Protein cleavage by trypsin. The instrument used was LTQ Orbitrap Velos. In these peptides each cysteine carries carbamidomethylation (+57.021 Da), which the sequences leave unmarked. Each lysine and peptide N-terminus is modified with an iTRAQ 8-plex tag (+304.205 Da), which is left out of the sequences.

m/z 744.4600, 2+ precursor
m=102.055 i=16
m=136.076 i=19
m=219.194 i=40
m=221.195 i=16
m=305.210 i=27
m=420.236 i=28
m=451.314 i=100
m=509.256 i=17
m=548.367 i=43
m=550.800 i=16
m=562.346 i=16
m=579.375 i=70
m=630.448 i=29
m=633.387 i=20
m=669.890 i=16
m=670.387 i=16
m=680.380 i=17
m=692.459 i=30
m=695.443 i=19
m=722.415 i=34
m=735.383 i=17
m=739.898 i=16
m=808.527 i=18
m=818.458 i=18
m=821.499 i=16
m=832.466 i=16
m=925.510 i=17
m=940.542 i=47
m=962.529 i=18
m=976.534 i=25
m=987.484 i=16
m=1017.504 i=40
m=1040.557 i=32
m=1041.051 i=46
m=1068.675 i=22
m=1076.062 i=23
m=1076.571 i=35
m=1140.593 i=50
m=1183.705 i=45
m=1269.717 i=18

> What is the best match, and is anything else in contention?
LDFLFPK
Confidence in the match: 90%

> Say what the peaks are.
305.210: intact tag, 451.314: y1, 548.367: y2, 680.380: b3, 695.443: y3, 808.527: y4, 940.542: b5

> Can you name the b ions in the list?
b3 and b5.

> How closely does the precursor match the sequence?
By calculation the m/z is 744.4577, which means an error of +3.0 ppm.

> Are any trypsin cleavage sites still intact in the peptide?
Missed sites: 0.

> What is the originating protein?
Uncharacterized protein (PTTT1_LOCUS37692, A0A8J9X638), residues 23 to 29.